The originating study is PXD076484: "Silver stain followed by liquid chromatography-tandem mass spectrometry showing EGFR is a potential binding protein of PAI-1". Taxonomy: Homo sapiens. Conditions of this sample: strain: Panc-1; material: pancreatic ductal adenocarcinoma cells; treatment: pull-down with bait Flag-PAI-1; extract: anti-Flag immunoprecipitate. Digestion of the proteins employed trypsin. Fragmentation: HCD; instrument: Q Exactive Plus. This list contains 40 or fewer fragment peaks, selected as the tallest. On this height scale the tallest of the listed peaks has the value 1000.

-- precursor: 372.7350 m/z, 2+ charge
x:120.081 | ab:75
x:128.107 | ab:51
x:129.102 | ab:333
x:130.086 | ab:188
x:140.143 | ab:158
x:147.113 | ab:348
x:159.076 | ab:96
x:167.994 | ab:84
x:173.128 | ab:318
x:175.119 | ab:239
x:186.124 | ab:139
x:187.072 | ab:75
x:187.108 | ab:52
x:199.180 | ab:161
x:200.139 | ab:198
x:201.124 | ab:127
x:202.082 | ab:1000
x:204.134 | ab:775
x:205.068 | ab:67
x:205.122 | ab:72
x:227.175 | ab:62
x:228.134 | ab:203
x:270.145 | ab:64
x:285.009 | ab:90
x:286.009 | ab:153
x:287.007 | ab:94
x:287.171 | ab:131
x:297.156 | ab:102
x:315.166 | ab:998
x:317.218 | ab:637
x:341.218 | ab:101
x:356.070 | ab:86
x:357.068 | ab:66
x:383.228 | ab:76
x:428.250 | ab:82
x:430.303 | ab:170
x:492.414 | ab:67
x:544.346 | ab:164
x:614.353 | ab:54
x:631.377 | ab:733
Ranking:
1) EGKLVAK: about even
2) AKDVAIK: less likely
Observed mass: 743.455 Da
Labelled peaks under the best match:
129.102: y(1)-H2O+
130.086: y(1)-NH3+
147.113: y(1)+
159.076: a(2)+
187.072: b(2)+
200.139: y(2)-H2O+
201.124: y(2)-NH3+
287.171: a(3)+
297.156: b(3)-H2O+
315.166: b(3)+
317.218: y(3)+
428.250: b(4)+
430.303: y(4)+